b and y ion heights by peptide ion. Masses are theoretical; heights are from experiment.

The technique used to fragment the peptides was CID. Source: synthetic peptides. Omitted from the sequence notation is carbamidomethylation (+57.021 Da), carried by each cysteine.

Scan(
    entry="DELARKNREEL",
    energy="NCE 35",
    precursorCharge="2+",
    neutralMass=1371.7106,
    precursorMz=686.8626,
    peaks={
    245.077: (25, "b2"),
    261.145: (1, "y2"),
    293.153: (1, "b5++"),
    357.201: (3, "b6++"),
    358.161: (19, "b3"),
    390.187: (3, "y3"),
    394.717: (2, "y6++"),
    414.222: (7, "b7++"),
    429.198: (14, "b4"),
    472.767: (14, "y7++"),
    492.273: (67, "b8++"),
    508.286: (58, "y8++"),
    546.288: (30, "y4"),
    556.794: (164, "b9++"),
    564.828: (272, "y9++"),
    585.299: (40, "b5"),
    621.315: (179, "b10++"),
    629.349: (1000, "y10++"),
    660.331: (48, "y5"),
    713.394: (22, "b6"),
    788.426: (87, "y6"),
    827.437: (14, "b7"),
    944.527: (2, "y7"),
    983.538: (3, "b8"),
    1015.564: (1, "y8"),
    1112.581: (1, "b9"),
    1128.648: (1, "y9")
}
)

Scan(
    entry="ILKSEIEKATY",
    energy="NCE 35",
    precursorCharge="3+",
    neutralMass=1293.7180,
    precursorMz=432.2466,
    peaks={
    182.081: (76, "y1"),
    221.655: (1, "b4++"),
    227.175: (81, "b2"),
    283.129: (15, "y2"),
    286.176: (12, "b5++"),
    306.155: (6, "y5++"),
    342.718: (54, "b6++"),
    355.270: (6, "b3"),
    362.697: (47, "y6++"),
    407.239: (13, "b7++"),
    442.302: (3, "b4"),
    470.735: (4, "y8++"),
    471.287: (8, "b8++"),
    482.261: (50, "y4"),
    506.806: (14, "b9++"),
    534.782: (891, "y9++"),
    557.329: (227, "b10++"),
    571.345: (72, "b5"),
    591.324: (1000, "y10++"),
    611.304: (154, "y5"),
    684.429: (19, "b6"),
    724.388: (18, "y6"),
    813.472: (8, "b7"),
    853.430: (3, "y7"),
    940.462: (21, "y8"),
    941.567: (10, "b8")
}
)

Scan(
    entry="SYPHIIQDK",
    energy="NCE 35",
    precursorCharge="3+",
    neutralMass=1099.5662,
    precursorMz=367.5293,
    peaks={
    147.113: (7, "y1"),
    243.111: (2, "b4++"),
    251.103: (120, "b2"),
    252.145: (17, "y4++"),
    262.140: (1, "y2"),
    299.653: (2, "b5++"),
    308.687: (4, "y5++"),
    348.155: (10, "b3"),
    356.195: (4, "b6++"),
    377.216: (6, "y6++"),
    390.198: (3, "y3"),
    420.224: (1, "b7++"),
    425.743: (1000, "y7++"),
    477.738: (5, "b8++"),
    485.214: (7, "b4"),
    503.282: (4, "y4"),
    507.274: (7, "y8++"),
    598.298: (1, "b5"),
    616.366: (7, "y5"),
    711.382: (1, "b6"),
    753.425: (1, "y6")
}
)

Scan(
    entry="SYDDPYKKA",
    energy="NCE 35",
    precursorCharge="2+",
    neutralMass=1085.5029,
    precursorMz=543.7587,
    peaks={
    218.150: (102, "y2"),
    251.103: (332, "b2"),
    255.158: (1, "y4++"),
    303.684: (79, "y5++"),
    346.245: (60, "y3"),
    361.198: (40, "y6++"),
    366.130: (244, "b3"),
    418.711: (137, "y7++"),
    435.187: (20, "b7++"),
    481.157: (392, "b4"),
    499.235: (168, "b8++"),
    500.243: (118, "y8++"),
    509.308: (28, "y4"),
    578.209: (18, "b5"),
    606.361: (1000, "y5"),
    721.388: (276, "y6"),
    741.273: (110, "b6"),
    836.415: (480, "y7"),
    869.368: (128, "b7"),
    997.463: (13, "b8"),
    999.478: (6, "y8")
}
)

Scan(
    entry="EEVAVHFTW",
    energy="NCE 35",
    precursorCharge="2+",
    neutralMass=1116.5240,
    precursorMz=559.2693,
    peaks={
    205.097: (1000, "y1"),
    259.092: (114, "b2"),
    306.145: (262, "y2"),
    333.166: (5, "b6++"),
    345.174: (4, "y5++"),
    358.161: (104, "b3"),
    380.692: (88, "y6++"),
    429.198: (39, "b4"),
    430.227: (289, "y7++"),
    453.213: (148, "y3"),
    457.224: (114, "b8++"),
    494.748: (40, "y8++"),
    528.266: (195, "b5"),
    590.272: (939, "y4"),
    665.325: (54, "b6"),
    689.341: (370, "y5"),
    760.378: (599, "y6"),
    812.394: (53, "b7"),
    859.446: (245, "y7"),
    913.441: (534, "b8"),
    988.489: (10, "y8")
}
)

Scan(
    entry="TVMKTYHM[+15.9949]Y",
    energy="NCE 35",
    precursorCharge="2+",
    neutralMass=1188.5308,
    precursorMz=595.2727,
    peaks={
    182.081: (13, "y1"),
    201.123: (201, "b2"),
    315.123: (13, "y4++"),
    329.117: (295, "y2"),
    332.164: (50, "b3"),
    365.647: (1, "y5++"),
    429.694: (55, "y6++"),
    431.218: (271, "b7++"),
    460.259: (49, "b4"),
    466.175: (235, "y3"),
    495.215: (835, "y7++"),
    504.736: (1000, "b8++"),
    544.749: (106, "y8++"),
    561.307: (75, "b5"),
    629.239: (169, "y4"),
    724.370: (86, "b6"),
    730.286: (468, "y5"),
    858.381: (298, "y6"),
    861.429: (555, "b7"),
    989.422: (709, "y7"),
    1008.464: (7, "b8"),
    1088.490: (3, "y8")
}
)

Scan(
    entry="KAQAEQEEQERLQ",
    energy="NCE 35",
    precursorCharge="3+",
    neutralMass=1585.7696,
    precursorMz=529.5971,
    peaks={
    200.121: (24, "b4++"),
    200.139: (24, "b2"),
    260.160: (87, "y2"),
    264.642: (9, "b5++"),
    273.156: (5, "y4++"),
    328.198: (210, "b3"),
    328.672: (210, "b6++"),
    337.185: (110, "y5++"),
    393.193: (211, "b7++"),
    399.235: (83, "b4"),
    401.706: (72, "y6++"),
    416.262: (211, "y3"),
    457.714: (540, "b8++"),
    466.228: (112, "y7++"),
    521.744: (46, "b9++"),
    528.278: (2, "b5"),
    530.257: (1, "y8++"),
    545.304: (414, "y4"),
    586.265: (213, "b10++"),
    594.778: (43, "y9++"),
    630.297: (47, "y10++"),
    656.336: (229, "b6"),
    664.315: (235, "b11++"),
    673.363: (492, "y5"),
    694.326: (24, "y11++"),
    720.857: (1000, "b12++"),
    729.845: (17, "y12++"),
    785.379: (204, "b7"),
    802.405: (90, "y6"),
    914.421: (105, "b8"),
    931.448: (27, "y7"),
    1042.480: (5, "b9"),
    1059.506: (1, "y8"),
    1171.523: (1, "b10"),
    1259.586: (1, "y10")
}
)

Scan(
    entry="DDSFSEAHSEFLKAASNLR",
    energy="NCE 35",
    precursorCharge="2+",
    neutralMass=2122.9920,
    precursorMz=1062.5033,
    peaks={
    318.093: (7, "b3"),
    402.246: (17, "y3"),
    465.162: (7, "b4"),
    489.278: (80, "y4"),
    510.303: (2, "y9++"),
    552.194: (10, "b5"),
    553.207: (4, "b10++"),
    560.315: (145, "y5"),
    618.341: (17, "y11++"),
    631.352: (301, "y6"),
    681.236: (15, "b6"),
    683.283: (4, "b12++"),
    686.870: (109, "y12++"),
    722.389: (163, "y13++"),
    747.331: (9, "b13++"),
    752.273: (31, "b7"),
    759.447: (250, "y7"),
    782.849: (2, "b14++"),
    786.910: (29, "y14++"),
    818.368: (3, "b15++"),
    830.426: (141, "y15++"),
    872.531: (178, "y8"),
    889.332: (135, "b8"),
    903.960: (90, "y16++"),
    918.905: (14, "b17++"),
    947.476: (1000, "y17++"),
    975.447: (19, "b18++"),
    976.364: (86, "b9"),
    1004.990: (984, "y18++"),
    1019.600: (231, "y9"),
    1105.407: (80, "b10"),
    1148.642: (168, "y10"),
    1235.674: (455, "y11"),
    1252.475: (110, "b11"),
    1365.559: (126, "b12"),
    1372.733: (284, "y12"),
    1443.770: (125, "y13"),
    1493.654: (87, "b13"),
    1564.691: (20, "b14"),
    1572.813: (18, "y14"),
    1635.729: (42, "b15"),
    1659.845: (30, "y15"),
    1722.761: (12, "b16"),
    1806.913: (2, "y16"),
    1836.803: (9, "b17"),
    1893.945: (1, "y17"),
    1949.888: (22, "b18")
}
)

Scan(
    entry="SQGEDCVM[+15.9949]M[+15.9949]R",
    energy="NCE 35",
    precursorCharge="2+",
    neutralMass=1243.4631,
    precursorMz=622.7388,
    peaks={
    175.119: (7, "y1"),
    216.098: (244, "b2"),
    273.119: (48, "b3"),
    322.154: (107, "y2"),
    364.648: (4, "y5++"),
    402.162: (89, "b4"),
    422.162: (29, "y6++"),
    469.190: (433, "y3"),
    486.683: (13, "y7++"),
    515.194: (225, "y8++"),
    517.189: (138, "b5"),
    568.258: (164, "y4"),
    579.223: (69, "y9++"),
    677.220: (32, "b6"),
    728.289: (270, "y5"),
    776.288: (104, "b7"),
    843.316: (514, "y6"),
    923.323: (47, "b8"),
    972.358: (98, "y7"),
    1029.380: (1000, "y8"),
    1070.359: (38, "b9")
}
)

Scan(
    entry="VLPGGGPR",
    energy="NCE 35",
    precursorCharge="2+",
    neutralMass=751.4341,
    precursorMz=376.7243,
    peaks={
    175.119: (1, "y1"),
    213.160: (267, "b2"),
    270.648: (1000, "y6++"),
    310.213: (4, "b3"),
    327.190: (5, "y7++"),
    329.193: (3, "y3"),
    367.234: (7, "b4"),
    386.215: (7, "y4"),
    424.255: (3, "b5"),
    443.236: (9, "y5"),
    481.277: (1, "b6"),
    540.289: (580, "y6"),
    578.330: (1, "b7"),
    653.373: (1, "y7")
}
)

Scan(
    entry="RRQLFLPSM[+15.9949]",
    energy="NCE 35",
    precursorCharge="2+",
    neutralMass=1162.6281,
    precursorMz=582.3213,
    peaks={
    166.053: (30, "y1"),
    253.085: (49, "y2"),
    277.680: (5, "b4++"),
    313.210: (44, "b2"),
    350.138: (254, "y3"),
    351.214: (66, "b5++"),
    407.756: (180, "b6++"),
    441.268: (16, "b3"),
    456.282: (42, "b7++"),
    463.222: (1000, "y4"),
    499.798: (202, "b8++"),
    504.271: (7, "y8++"),
    554.352: (35, "b4"),
    610.291: (2, "y5"),
    701.421: (292, "b5"),
    723.375: (5, "y6"),
    814.505: (113, "b6"),
    851.433: (14, "y7"),
    911.557: (1, "b7"),
    998.589: (98, "b8"),
    1007.534: (7, "y8")
}
)

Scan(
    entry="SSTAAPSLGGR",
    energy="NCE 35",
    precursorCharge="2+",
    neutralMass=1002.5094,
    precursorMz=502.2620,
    peaks={
    175.071: (13, "b2"),
    175.119: (13, "y1"),
    232.140: (7, "y2"),
    245.143: (1, "y5++"),
    276.119: (13, "b3"),
    289.162: (34, "y3"),
    293.669: (17, "y6++"),
    329.188: (117, "y7++"),
    347.156: (62, "b4"),
    402.246: (10, "y4"),
    415.230: (175, "y9++"),
    418.193: (385, "b5"),
    458.746: (11, "y10++"),
    489.278: (15, "y5"),
    515.246: (5, "b6"),
    586.331: (1000, "y6"),
    602.278: (7, "b7"),
    657.368: (263, "y7"),
    715.362: (25, "b8"),
    728.405: (104, "y8"),
    772.384: (8, "b9"),
    829.405: (36, "b10"),
    829.453: (36, "y9"),
    916.485: (1, "y10")
}
)

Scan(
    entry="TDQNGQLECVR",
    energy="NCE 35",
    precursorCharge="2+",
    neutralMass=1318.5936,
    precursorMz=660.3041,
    peaks={
    217.082: (35, "b2"),
    274.187: (127, "y2"),
    338.676: (3, "y5++"),
    345.140: (70, "b3"),
    431.216: (22, "y7++"),
    434.218: (970, "y3"),
    459.183: (203, "b4"),
    488.237: (5, "y8++"),
    516.205: (82, "b5"),
    552.267: (748, "y9++"),
    563.261: (1000, "y4"),
    609.780: (147, "y10++"),
    644.263: (220, "b6"),
    676.345: (898, "y5"),
    757.348: (260, "b7"),
    804.403: (196, "y6"),
    861.425: (640, "y7"),
    886.390: (287, "b8"),
    975.468: (584, "y8"),
    1046.421: (78, "b9"),
    1103.526: (48, "y9"),
    1145.489: (279, "b10")
}
)

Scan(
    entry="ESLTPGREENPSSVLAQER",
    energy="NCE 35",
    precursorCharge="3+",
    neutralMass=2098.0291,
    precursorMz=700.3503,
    peaks={
    217.082: (2, "b2"),
    252.132: (1, "y4++"),
    304.162: (15, "y2"),
    308.674: (7, "y5++"),
    330.166: (7, "b3"),
    358.208: (4, "y6++"),
    371.198: (3, "b7++"),
    401.725: (6, "y7++"),
    431.214: (52, "b4"),
    432.220: (89, "y3"),
    445.241: (2, "y8++"),
    493.767: (151, "y9++"),
    500.241: (3, "b9++"),
    503.257: (279, "y4"),
    528.266: (3, "b5"),
    550.788: (41, "y10++"),
    557.262: (127, "b10++"),
    585.288: (5, "b6"),
    605.789: (16, "b11++"),
    615.310: (8, "y11++"),
    616.341: (252, "y5"),
    649.305: (36, "b12++"),
    679.831: (7, "y12++"),
    692.821: (6, "b13++"),
    715.410: (84, "y6"),
    741.389: (3, "b7"),
    742.355: (41, "b14++"),
    757.882: (1, "y13++"),
    786.392: (26, "y14++"),
    798.897: (63, "b15++"),
    802.442: (142, "y7"),
    834.919: (1000, "y15++"),
    870.432: (5, "b8"),
    885.442: (168, "y16++"),
    889.474: (38, "y8"),
    898.445: (21, "b17++"),
    941.984: (60, "y17++"),
    962.966: (10, "b18++"),
    985.500: (6, "y18++"),
    986.527: (58, "y9"),
    999.474: (11, "b9"),
    1100.569: (10, "y10"),
    1113.517: (46, "b10"),
    1210.570: (1, "b11"),
    1229.612: (1, "y11"),
    1297.602: (4, "b12"),
    1384.634: (1, "b13"),
    1596.786: (1, "b15")
}
)